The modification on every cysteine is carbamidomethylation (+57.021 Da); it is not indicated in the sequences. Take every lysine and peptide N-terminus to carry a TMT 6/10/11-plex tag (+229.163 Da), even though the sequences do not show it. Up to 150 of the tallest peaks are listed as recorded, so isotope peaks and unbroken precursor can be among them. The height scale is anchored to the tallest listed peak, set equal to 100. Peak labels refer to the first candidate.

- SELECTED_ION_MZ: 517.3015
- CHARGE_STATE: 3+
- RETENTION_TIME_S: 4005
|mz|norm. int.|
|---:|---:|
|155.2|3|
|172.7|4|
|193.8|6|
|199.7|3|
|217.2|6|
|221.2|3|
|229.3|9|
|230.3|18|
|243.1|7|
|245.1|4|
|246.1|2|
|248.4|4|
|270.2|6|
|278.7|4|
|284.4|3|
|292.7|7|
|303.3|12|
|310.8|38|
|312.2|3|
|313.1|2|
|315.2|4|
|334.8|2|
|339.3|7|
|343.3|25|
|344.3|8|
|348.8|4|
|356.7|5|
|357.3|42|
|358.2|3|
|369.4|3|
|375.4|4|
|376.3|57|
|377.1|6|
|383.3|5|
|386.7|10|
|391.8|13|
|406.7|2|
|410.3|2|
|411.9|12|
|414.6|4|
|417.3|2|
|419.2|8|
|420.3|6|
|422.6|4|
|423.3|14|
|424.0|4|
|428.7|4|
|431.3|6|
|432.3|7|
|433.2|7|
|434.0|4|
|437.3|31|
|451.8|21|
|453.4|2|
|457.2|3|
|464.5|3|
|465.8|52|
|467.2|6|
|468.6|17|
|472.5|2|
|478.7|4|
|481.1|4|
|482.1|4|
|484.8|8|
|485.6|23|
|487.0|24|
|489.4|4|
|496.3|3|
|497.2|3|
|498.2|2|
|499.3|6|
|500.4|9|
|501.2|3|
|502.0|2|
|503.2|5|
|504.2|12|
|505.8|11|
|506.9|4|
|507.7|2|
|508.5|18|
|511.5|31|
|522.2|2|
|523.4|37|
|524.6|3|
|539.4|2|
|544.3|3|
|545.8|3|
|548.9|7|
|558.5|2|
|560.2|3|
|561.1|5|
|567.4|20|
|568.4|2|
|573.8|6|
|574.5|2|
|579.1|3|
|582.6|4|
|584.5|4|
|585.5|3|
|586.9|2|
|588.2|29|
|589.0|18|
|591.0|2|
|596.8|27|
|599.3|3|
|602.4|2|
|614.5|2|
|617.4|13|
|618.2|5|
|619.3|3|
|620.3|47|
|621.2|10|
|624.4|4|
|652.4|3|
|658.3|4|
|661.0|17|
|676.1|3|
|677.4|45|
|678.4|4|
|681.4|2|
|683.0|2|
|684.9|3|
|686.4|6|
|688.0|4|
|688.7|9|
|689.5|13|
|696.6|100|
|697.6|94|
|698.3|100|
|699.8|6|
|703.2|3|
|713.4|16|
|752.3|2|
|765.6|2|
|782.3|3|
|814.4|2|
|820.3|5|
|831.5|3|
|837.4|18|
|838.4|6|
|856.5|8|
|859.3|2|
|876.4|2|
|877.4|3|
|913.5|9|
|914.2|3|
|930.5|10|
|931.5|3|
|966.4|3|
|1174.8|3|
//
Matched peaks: 310.8 = y3^2+, 357.3 = b4^2+, 376.3 = y1, 377.1 = y1 isotope, 437.3 = b5^2+, 465.8 = b6^2+, 511.5 = parent-H2O^3+, 523.4 = y2, 524.6 = y2 isotope, 567.4 = b3-NH3, 568.4 = b3-NH3 isotope, 584.5 = b3, 588.2 = b8^2+, 620.3 = y3, 621.2 = y3 isotope, 677.4 = y4, 678.4 = y4 isotope, 713.4 = b4, 837.4 = y5, 838.4 = y5 isotope, 930.5 = b6, 931.5 = b6 isotope, 966.4 = y6
First choice: RVVECGPFK (prob. 99%)
PTMs: only the fixed ones
Molecular formula: C64[13C]8H118N16[15N]2O17S
Calculated monoisotopic mass: 1548.8852 Da
Precursor error: -1.6 ppm
Bonds covered: 6 of 8
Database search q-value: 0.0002
Protein's organism: Paratrimastix pyriformis

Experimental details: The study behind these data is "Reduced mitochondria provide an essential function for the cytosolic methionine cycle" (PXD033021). The sample derives from Paratrimastix pyriformis. Sample details: material: cells; tmt channels: differential centrifugation subcellular fractions (LOPIT). Proteins were proteolysed with trypsin. Instrument: Orbitrap Fusion; fragmentation: CID. Fragment m/z values are accurate only to about 0.5.